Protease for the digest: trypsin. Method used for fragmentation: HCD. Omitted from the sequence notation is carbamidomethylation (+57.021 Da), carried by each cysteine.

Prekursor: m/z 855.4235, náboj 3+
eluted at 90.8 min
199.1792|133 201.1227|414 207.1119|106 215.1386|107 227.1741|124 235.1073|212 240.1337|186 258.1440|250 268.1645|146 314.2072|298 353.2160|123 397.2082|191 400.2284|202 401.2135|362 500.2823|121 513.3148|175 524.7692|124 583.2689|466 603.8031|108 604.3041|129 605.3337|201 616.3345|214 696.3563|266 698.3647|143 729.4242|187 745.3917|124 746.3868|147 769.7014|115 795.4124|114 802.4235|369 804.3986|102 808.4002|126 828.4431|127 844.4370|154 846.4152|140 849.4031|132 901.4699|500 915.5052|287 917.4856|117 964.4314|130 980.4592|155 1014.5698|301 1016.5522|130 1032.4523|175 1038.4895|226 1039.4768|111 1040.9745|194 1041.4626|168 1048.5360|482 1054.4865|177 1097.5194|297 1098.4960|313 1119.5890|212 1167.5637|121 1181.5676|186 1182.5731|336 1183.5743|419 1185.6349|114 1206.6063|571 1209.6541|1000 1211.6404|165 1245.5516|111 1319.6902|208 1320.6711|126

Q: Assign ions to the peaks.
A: 240.13 b3-H2O | 258.14 b3 | 314.21 int SIL | 353.22 b4-H2O | 401.21 y3 | 524.77 y9++ | 603.80 y11++ | 604.30 y11++ iso1 | 616.33 y5 | 729.42 y6 | 769.70 y20+++ | 844.44 y7 | 849.40 y15++ | 901.47 y8 | 964.43 y17++ | 1032.45 y18-NH3++ | 1040.97 y18++ | 1048.54 y9 | 1097.52 y19++ | 1098.50 b10 | 1119.59 y10 | 1206.61 y11 | 1245.55 b11 | 1319.69 y12

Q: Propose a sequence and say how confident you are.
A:
#1 VASILH(ox)DDCAFLSAFGDLSKPER (confidence 90%)